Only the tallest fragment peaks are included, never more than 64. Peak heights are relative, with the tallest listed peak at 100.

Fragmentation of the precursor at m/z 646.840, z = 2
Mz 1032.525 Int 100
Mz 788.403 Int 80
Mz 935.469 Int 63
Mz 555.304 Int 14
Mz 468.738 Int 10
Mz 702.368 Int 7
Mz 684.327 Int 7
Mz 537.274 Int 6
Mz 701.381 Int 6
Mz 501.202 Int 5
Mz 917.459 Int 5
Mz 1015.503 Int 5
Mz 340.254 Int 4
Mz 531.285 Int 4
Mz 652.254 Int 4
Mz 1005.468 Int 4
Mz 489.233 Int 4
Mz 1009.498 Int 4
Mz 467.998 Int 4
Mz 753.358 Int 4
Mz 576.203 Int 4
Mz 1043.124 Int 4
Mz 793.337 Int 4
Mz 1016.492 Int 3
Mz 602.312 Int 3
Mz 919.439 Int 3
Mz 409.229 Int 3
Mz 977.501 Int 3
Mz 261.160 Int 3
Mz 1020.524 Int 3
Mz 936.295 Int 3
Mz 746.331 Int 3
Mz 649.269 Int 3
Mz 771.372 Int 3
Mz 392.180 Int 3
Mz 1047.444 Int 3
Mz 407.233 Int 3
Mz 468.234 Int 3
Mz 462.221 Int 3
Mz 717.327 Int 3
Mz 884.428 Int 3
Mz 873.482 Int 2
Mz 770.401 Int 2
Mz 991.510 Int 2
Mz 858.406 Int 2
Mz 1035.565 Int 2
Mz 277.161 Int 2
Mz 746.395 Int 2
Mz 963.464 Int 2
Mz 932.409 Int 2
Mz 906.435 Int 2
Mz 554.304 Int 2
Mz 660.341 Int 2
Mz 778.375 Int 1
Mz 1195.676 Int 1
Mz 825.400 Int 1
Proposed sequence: FLPFSFEHIR
Certainty: 99%
Modified residues: none
Elemental formula: C64H89N15O14
Matched intensity: 65%
Species: Mus musculus
Measured neutral mass: 1291.665 Da
Order not shown by the fragments: F1-L2, E7-H8, I9-R10
Marked peaks:
261.16	b2+
468.23	y7++
537.27	y4-NH3+
554.30	y4+
701.38	y5+
770.40	y6-H2O+
771.37	y6-NH3+
788.40	y6+
917.46	y7-H2O+
935.47	y7+
1005.47	b8+
1015.50	y8-NH3+
1032.53	y8+

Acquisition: Sample species: Mus musculus. Conditions of this sample: material: sperm from caudal epididymis; time: 8 weeks old; multiplexed genotypes: Tmem232 knockout and wild type. Digest: trypsin. Acquired on timsTOF Pro. Peaks come from MaxQuant's processed lists, in which most multiply charged fragments are given as 1+.